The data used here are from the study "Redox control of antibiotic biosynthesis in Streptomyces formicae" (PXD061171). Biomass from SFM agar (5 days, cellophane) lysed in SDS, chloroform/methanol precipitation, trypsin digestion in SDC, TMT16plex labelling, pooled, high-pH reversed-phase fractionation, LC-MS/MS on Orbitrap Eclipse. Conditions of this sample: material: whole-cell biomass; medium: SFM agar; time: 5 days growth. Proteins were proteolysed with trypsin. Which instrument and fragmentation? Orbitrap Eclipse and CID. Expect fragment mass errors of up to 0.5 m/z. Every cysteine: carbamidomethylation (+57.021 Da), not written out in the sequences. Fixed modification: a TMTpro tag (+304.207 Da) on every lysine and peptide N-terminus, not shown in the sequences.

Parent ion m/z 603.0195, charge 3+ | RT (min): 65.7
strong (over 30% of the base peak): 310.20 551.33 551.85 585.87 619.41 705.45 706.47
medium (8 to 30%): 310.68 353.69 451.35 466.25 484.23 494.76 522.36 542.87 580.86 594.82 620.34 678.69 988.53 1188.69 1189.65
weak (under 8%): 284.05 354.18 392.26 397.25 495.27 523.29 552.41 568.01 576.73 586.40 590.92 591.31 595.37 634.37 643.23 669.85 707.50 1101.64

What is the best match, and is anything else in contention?
TDLAPGELSPAK
Certainty: confident
Competing matches: -

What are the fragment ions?
y3²⁺ (310.20), y4²⁺ or b4²⁺ (353.69), y1 (451.35), y6-NH3²⁺ or y6-H2O²⁺ (466.25), y2 (522.36), y2 M+1 (523.29), b8²⁺ (551.33), b9-H2O²⁺ (585.87), b9²⁺ (594.82), y3 (619.41), y3 M+1 (620.34), b3 (634.37), b11-H2O²⁺ (669.85), b11²⁺ (678.69), b4 (705.45), y4 (706.47), y4 M+1 (707.50), b7 (988.53), b8 (1101.64), b9 (1188.69), b9 M+1 (1189.65)

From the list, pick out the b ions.
b3, b4, b7, b8, b9 and b11.